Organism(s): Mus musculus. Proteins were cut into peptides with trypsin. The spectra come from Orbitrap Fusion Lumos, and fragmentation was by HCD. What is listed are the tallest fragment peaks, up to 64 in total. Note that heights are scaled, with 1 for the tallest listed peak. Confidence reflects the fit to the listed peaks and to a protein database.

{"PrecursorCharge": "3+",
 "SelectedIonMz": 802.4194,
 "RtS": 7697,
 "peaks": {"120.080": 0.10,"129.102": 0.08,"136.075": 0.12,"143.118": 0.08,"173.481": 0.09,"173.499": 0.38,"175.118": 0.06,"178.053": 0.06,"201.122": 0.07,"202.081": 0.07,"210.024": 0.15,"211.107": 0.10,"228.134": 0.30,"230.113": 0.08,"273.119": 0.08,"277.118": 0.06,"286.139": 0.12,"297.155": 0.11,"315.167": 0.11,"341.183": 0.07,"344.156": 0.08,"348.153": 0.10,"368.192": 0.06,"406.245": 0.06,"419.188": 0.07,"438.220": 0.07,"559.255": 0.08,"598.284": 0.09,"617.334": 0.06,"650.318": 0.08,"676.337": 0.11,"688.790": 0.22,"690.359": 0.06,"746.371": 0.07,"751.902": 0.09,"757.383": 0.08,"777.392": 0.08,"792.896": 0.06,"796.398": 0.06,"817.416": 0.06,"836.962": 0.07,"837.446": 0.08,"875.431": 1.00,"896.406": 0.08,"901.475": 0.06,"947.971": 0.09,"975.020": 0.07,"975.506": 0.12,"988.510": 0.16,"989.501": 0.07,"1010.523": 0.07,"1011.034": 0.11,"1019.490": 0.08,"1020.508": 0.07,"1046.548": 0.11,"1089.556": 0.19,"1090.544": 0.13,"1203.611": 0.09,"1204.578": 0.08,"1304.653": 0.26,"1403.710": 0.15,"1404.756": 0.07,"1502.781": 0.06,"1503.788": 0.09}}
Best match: INSAAFEAVVVTNTIPQEDKMK (confidence 99%)
Mods: none; Elemental formula: C105H173N27O35S; Share of listed intensity explained: 57%; Protein: Ribose-phosphate pyrophosphokinase 2 (Prps2, Q9CS42); Position in protein: 261-282; Species: Mus musculus; Measured neutral mass: 2404.236 Da
Peak annotations:
- Imm-F, 120.080
- y1-H2O, 129.102
- int. VT, 201.122
- int. NS, 202.081
- b2-NH3, 211.107
- b2, 228.134
- int. SAA, 230.113
- int. NSA, 273.119
- int. FE, 277.118
- b3-H2O, 297.155
- b3, 315.167
- int. NSAA, 344.156
- int. AFE, 348.153
- b4-H2O, 368.192
- y3, 406.245
- y7++, 438.220
- int. PQEDK, 598.284
- y5, 650.318
- y13++, 751.902
- y15++, 836.962
- y7, 875.431
- y16++, 901.475
- y17++, 975.020
- y8, 988.510
- y18++, 1010.523
- y18++ isotope, 1011.034
- y9, 1089.556
- y10, 1203.611
- y11, 1304.653
- y12, 1403.710
- y13, 1502.781
- y13 isotope, 1503.788